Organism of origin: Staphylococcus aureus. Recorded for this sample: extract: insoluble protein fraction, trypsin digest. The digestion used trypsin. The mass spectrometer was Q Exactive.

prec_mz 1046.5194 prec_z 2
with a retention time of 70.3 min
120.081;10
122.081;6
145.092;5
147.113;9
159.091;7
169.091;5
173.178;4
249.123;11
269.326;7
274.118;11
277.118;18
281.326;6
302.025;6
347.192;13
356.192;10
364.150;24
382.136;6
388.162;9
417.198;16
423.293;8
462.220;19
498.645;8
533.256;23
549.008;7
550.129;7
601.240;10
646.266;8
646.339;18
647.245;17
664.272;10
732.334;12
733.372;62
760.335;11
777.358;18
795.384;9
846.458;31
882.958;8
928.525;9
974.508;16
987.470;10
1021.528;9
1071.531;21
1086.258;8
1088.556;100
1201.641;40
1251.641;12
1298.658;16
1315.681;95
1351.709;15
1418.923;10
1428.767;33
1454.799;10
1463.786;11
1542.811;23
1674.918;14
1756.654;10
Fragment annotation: y(1) (147.113) | y(3) (347.192) | y(4) (462.220) | y(5) (533.256) | y(6) (646.339) | y(7) (733.372) | y(8) (846.458) | y(9) (974.508) | y(10) (1088.556) | y(11) (1201.641) | y(12) (1315.681) | y(13) (1428.767) | y(14) (1542.811) | b(2) (277.118) | b(3) (364.150) | b(5) (664.272) | b(6) (777.358) | y(10)-NH3 (1071.531) | y(12)-NH3 (1298.658) | b(5)-H2O (646.266) | b(5)-NH3 (647.245) | b(6)-NH3 (760.335) | a(2) (249.123) | SW internal (274.118) | INQ internal (356.192) | SWN internal (388.162) | F immonium (120.081) | W immonium (159.091)
Candidate peptides: {"FESWNLNINQISLADAEK": 0.99}
Molecular formula: C93H142N24O31
Theoretical neutral mass: 2091.0273 Da
Precursor error: -1.5 ppm
Cleavages seen: 15 of 17
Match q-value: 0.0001
Source protein: Shikimate dehydrogenase (NADP(+)) (aroE, P63593)
Organism: Staphylococcus aureus
Neutral mass: 2091.024 Da
Residues whose order the peaks leave open: F1-E2, A16-E17